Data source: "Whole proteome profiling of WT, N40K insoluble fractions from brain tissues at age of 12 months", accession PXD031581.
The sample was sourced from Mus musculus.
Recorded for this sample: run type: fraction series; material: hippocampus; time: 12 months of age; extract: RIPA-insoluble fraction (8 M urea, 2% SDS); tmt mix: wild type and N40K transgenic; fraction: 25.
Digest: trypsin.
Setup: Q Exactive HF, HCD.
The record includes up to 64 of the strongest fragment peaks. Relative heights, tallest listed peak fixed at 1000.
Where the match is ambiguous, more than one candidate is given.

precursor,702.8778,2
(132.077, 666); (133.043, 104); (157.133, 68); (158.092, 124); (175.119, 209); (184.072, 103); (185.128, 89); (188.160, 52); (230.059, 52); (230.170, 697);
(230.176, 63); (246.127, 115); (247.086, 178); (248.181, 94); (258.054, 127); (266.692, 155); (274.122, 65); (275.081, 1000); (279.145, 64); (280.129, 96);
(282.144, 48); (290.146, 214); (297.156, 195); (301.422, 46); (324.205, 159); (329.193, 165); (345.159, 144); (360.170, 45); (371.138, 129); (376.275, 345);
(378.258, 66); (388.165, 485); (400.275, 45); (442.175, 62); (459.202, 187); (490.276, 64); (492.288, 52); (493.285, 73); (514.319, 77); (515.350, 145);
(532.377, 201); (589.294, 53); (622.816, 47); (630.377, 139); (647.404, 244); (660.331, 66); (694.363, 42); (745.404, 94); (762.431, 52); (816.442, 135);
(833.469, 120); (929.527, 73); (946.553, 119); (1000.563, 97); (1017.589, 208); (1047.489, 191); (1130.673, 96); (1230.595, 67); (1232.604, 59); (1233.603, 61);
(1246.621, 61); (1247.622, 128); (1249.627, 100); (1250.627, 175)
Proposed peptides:
* NC(+57.02)LALADDRK(+229.16) (0.99)
Formula: C55[13C]4H102N17[15N]O19S; Theoretical neutral mass: 1403.7394 Da; Precursor error: +1.2 ppm; Organism: Mus musculus
Marked peaks: 376.275 = y1 | 532.377 = y2 | 647.404 = y3 | 762.431 = y4 | 833.469 = y5 | 946.553 = y6 | 1017.589 = y7 | 1130.673 = y8 | 275.081 = b2 | 388.165 = b3 | 459.202 = b4 | 515.350 = y2-NH3 | 630.377 = y3-NH3 | 745.404 = y4-NH3 | 816.442 = y5-NH3 | 929.527 = y6-NH3 | 1000.563 = y7-NH3 | 258.054 = b2-NH3 | 371.138 = b3-NH3 | 442.175 = b4-NH3 | 247.086 = a2 | 360.170 = a3 | 694.363 = precursor-NH3++ | 157.133 = int. LA-CO | 185.128 = int. LA | 246.127 = int. C(+57.02)L-CO | 274.122 = int. C(+57.02)L | 345.159 = int. C(+57.02)LA | 133.043 = imm. C(cam) | 230.170 = tag ion